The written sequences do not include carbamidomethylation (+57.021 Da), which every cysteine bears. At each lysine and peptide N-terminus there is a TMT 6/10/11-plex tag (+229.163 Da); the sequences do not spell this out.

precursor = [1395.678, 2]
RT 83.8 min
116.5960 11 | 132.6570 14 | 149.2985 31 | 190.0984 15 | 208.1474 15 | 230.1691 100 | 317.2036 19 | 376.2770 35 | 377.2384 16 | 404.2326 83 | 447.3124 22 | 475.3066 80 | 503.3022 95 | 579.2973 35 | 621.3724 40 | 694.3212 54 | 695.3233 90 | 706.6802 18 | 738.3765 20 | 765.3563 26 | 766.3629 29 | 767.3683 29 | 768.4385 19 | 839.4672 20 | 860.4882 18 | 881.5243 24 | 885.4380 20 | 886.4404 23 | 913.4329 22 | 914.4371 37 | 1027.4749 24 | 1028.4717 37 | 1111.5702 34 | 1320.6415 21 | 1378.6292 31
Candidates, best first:
1) SSVPSGGSLFGDDEDDDLFSSAK, 90%
Share of listed intensity explained: 47%; Source protein: WASH complex subunit 2 (Washc2, Q6PGL7); Protein's organism: Mus musculus; Measured neutral mass: 2789.341 Da; Residues whose order the peaks leave open: P4-D12, D13-D15
Peaks accounted for: 230.1691 = cleaved tag | 503.3022 = b3 | 404.2326 = b2 | 475.3066 = a3 | 621.3724 = y4 | 376.2770 = y1 | 1111.5702 = y8 | 881.5243 = y6 | 447.3124 = y2 | 1320.6415 = b12 | 768.4385 = y5 | 317.2036 = b1

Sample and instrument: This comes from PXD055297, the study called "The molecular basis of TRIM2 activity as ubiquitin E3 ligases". Species in the dataset: Homo sapiens and Mus musculus. Sample conditions: method: TMT isobaric labelling, high pH reversed-phase fractionation, nanoLC-MS/MS DDA; fraction: fraction 10. Peptides were produced with trypsin as the protease. Fragmentation was carried out by HCD.